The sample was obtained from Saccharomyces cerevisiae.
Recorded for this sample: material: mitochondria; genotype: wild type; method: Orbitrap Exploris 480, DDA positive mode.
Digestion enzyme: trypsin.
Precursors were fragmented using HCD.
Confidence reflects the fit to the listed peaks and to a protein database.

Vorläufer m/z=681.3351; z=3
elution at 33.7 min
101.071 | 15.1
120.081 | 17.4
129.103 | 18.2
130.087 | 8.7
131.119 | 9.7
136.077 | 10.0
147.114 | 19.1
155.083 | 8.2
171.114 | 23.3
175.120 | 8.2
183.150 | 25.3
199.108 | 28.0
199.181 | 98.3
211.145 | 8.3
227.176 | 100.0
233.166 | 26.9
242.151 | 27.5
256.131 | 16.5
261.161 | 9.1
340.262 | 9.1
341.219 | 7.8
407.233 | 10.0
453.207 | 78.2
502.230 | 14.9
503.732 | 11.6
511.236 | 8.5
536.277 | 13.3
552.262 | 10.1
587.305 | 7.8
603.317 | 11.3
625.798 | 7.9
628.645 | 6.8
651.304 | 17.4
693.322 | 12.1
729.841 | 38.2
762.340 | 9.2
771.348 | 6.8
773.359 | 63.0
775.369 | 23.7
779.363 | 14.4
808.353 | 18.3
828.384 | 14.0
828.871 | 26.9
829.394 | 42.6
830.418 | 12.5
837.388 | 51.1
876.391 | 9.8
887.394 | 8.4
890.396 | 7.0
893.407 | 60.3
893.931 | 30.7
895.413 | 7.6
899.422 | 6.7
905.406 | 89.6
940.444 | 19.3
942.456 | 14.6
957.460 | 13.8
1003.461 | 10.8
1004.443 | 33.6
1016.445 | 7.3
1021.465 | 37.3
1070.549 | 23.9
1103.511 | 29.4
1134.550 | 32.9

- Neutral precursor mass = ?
  Computed: 2040.983 Da. Method: (m/z − 1.00728) × 3.

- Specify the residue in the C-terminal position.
  That is arginine (R).

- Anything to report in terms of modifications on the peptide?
  Yes, it bears deamidation on N11.

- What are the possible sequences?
  TGPLQSPWERN(deam)GDNVQSR, probability 0.90

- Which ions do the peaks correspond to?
  101.071 imm Q
175.120 y1
256.131 b3
603.317 y5
625.798 b11-17^2
628.645 y16^3
729.841 y12^2
773.359 y13^2
775.369 y7
828.384 y14-18^2
828.871 y14-17^2
837.388 y14^2
890.396 y8
893.931 y15^2
942.456 y16^2